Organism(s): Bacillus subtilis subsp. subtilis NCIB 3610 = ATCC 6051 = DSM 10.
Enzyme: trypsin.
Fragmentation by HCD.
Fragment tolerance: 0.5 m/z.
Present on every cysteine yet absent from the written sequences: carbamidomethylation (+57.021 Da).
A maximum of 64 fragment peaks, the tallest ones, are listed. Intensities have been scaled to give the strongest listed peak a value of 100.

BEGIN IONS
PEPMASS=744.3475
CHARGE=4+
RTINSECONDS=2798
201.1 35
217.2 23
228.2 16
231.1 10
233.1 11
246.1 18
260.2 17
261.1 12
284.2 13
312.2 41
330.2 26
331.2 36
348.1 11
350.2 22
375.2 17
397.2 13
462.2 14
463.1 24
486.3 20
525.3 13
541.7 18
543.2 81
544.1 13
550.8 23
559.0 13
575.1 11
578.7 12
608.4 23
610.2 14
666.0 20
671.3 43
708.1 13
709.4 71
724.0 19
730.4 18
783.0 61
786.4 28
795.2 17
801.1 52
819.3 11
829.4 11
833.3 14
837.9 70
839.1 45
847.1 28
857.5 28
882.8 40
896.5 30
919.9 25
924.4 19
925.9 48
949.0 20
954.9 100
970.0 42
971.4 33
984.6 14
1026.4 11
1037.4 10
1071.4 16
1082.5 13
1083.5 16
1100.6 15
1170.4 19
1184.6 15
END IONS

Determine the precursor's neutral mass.
Applying (m/z − 1.00728) × 4 yields 2973.361 Da.

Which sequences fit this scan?
LSEMNPDHIFVQFSDNENADKPDALK (confidence 0.90)

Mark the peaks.
543.2	y5
801.1	y21^3
671.3	y6
312.2	b3-H2O
331.2	y3
201.1	b2
971.4	y9
857.5	y8
786.4	y7
330.2	b3
550.8	y10^2
486.3	y9^2
924.4	b8
260.2	y2
1083.5	y10-NH3
1184.6	b10
1100.6	y10
544.1	y5+i
525.3	y5-H2O
575.1	b5
1037.4	b9